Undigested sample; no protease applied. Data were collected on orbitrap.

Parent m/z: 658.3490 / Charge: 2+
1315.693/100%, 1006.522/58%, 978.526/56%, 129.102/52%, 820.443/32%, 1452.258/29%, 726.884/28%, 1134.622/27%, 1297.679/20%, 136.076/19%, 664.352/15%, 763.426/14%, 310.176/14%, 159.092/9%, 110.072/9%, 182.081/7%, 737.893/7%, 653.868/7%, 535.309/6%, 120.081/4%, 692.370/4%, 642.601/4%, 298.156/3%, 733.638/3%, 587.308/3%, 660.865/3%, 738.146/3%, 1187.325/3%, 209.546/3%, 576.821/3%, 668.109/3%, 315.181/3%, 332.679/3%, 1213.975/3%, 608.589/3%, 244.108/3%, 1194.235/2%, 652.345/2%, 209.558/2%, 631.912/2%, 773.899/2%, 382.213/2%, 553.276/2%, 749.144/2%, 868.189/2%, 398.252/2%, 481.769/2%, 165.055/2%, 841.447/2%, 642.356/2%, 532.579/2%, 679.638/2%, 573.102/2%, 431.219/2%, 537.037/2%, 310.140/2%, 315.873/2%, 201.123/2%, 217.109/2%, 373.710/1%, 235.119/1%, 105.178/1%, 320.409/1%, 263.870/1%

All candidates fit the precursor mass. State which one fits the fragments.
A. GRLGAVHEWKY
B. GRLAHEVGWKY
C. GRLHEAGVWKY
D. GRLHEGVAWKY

B, peptide GRLAHEVGWKY. Compare the matched b and y ions: 6 for A, 13 for B, 8 for C and 5 for D.

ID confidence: 99%
Peak labels:
mz,ion
182.08,y1 +Y
310.18,y2 +K
553.28,y4 +GW
652.35,y5 +V
398.25,b4
535.31,b5 +H
664.35,b6 +E
332.68,b6(2+)
763.43,b7 +V
382.21,b7(2+)
820.44,b8 +G
1006.52,b9 +W
1134.62,b10 +K
978.53,a9
1315.69,precursor
110.07,imm. H
136.08,imm. Y
159.09,imm. W